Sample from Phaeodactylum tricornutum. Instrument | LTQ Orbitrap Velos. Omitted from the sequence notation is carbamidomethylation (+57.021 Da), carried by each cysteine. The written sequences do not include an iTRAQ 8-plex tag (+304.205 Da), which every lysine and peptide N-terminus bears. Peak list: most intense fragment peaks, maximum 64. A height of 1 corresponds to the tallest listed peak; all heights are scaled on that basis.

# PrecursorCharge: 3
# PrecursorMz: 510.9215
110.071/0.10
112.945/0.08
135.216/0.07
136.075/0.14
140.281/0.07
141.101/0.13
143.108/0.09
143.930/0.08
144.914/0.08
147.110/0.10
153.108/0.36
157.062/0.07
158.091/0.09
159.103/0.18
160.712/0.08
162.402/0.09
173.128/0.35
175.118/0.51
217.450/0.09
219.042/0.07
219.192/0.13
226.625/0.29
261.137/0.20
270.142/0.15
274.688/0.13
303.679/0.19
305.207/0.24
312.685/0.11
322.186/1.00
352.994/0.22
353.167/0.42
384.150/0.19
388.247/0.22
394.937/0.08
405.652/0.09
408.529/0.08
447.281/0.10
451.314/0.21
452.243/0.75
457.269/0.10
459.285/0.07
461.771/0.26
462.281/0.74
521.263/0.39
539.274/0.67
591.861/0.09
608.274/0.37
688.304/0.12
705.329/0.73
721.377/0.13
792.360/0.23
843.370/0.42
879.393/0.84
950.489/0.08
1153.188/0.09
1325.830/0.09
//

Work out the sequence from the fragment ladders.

The precursor appears at m/z 510.9215 with charge 3+; its neutral mass is 1529.743 Da.

y ions read from the C-terminal end; the starting point is water plus a proton (19.018):
y1 175.118: +156.100 = R
y2 322.186: +147.068 = F
y ion 608.274: +286.088 = residues left unassigned
y ion 705.329: +97.055 = P
y ion 792.360: +87.031 = S
y ion 879.393: +87.033 = S
What remains between the final y ion and the whole peptide (MH+)? 651.36 = residues left unassigned

For the b series, read from the N-terminus and start from a proton (1.007):
b1 452.243: +451.236 = M(+15.99) with the terminal +304.21
b2 539.274: +87.031 = S

Between the cleavages of b 539.274 and y 879.393, by the precursor mass: 113.09 = L/I

Partial sequence: M(ox)SLSSP[286.088]FR. L = Leu or Ile.

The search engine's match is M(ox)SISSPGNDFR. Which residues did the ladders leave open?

The gap of 286.088 is GND, calculated 286.091.
Its calculated mass is 1529.745 Da, and the precursor gives 1529.743.

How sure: 0.99
Matched peaks: [(175.12, "y1"), (322.19, "y2"), (608.27, "y5"), (705.33, "y6"), (353.17, "y6++"), (792.36, "y7"), (879.39, "y8"), (452.24, "b1"), (539.27, "b2"), (158.09, "y1-NH3"), (688.30, "y6-NH3"), (521.26, "b2-H2O"), (721.38, "b4-H2O"), (384.15, "int PGND"), (305.21, "cleaved tag")]